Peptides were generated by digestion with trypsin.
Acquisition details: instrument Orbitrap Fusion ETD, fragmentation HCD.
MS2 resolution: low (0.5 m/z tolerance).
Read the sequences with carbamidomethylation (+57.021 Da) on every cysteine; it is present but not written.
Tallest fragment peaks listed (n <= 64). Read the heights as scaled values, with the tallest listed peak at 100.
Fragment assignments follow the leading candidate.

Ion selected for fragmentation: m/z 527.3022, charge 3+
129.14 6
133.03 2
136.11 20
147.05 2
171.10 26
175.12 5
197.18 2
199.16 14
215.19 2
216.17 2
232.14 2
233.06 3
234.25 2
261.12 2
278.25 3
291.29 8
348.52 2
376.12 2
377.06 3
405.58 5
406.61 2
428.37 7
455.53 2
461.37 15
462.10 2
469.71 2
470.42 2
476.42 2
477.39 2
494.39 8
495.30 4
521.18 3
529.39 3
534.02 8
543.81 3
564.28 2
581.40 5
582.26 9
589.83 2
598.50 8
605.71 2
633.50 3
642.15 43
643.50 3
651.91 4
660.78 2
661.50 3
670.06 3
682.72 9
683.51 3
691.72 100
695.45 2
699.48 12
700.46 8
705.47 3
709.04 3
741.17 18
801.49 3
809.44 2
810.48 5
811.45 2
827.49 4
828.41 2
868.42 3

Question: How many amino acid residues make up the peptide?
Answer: 13 residues.

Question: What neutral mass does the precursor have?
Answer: Result 1578.885 Da; calc: (m/z − 1.00728) × 3.

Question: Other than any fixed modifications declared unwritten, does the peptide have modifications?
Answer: No modification to report.

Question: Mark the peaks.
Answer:
691.72	y11++
642.15	y10++
171.10	a2
741.17	y12++
199.16	b2
682.72	y11-H2O++ or y11-NH3++
494.39	y12+++
598.50	y9++
534.02	y8++
175.12	y1
581.40	y4

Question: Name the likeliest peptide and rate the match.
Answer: VVVSEKLEDLHRR (0.99)

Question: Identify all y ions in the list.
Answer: y1, y4, y8, y9, y10, y11 and y12.